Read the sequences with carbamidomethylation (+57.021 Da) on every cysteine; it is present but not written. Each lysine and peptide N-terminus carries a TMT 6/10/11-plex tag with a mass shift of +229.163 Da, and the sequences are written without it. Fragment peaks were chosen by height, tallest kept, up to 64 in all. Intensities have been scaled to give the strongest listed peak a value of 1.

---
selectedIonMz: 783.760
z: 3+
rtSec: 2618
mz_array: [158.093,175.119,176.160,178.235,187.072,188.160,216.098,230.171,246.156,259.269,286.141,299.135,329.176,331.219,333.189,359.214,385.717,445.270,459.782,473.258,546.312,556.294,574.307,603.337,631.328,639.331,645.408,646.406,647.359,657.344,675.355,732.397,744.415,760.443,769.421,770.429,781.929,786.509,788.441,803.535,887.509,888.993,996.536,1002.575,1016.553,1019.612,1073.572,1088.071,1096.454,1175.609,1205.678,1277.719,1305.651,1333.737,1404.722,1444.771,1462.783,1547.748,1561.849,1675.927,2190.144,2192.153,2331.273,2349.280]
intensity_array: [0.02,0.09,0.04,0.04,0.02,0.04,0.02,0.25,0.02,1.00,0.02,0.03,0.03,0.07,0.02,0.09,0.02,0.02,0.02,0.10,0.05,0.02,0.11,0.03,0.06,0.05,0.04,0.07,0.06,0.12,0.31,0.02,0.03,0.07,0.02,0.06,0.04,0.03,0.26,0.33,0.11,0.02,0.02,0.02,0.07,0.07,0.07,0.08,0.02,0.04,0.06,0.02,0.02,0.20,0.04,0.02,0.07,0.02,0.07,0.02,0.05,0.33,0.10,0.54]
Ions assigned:
y1	175.119
y2	246.156
y3	333.189
y5	803.535
y6²⁺	459.782
y7	1019.612
y9	1205.678
y9²⁺	603.337
y11	1333.737
y12	1462.783
y13	1561.849
b1	359.214
b2	473.258
b3	574.307
b4	675.355
b5	788.441
b6	887.509
b7	1016.553
b8	1073.572
y1-NH3	158.093
y5-NH3	786.509
y7-NH3	1002.575
y12-H2O	1444.771
b3-H2O	556.294
b4-H2O	657.344
b5-H2O	770.429
a1	331.219
a3	546.312
a4	647.359
a5	760.443
precursor	2349.280
internal EG	187.072
internal NT	216.098
internal VEG	286.141
cleaved tag	230.171
Assignment: ENTTIVEGAGETDKISAR
ID confidence: secure, 99%
Modifications: only the fixed ones
Formula: C93[13C]8H171N25[15N]2O36
Monoisotopic mass: 2348.2589 Da
Intensity explained: 60%
Cleavages seen: 15 of 17
Protein: Chaperonin GroEL (groEL, P28598)
Location: 326-343
Organism: Bacillus subtilis
Neutral mass: 2348.258 Da

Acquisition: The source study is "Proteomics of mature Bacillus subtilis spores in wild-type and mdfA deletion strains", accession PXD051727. Sample organism: Bacillus subtilis PY79. Recorded for this sample: strain: PY79; material: mature spores; extract: high pH reversed-phase peptide fraction; fraction: 1. Proteolysis: trypsin. For these measurements the instrument was Orbitrap Fusion.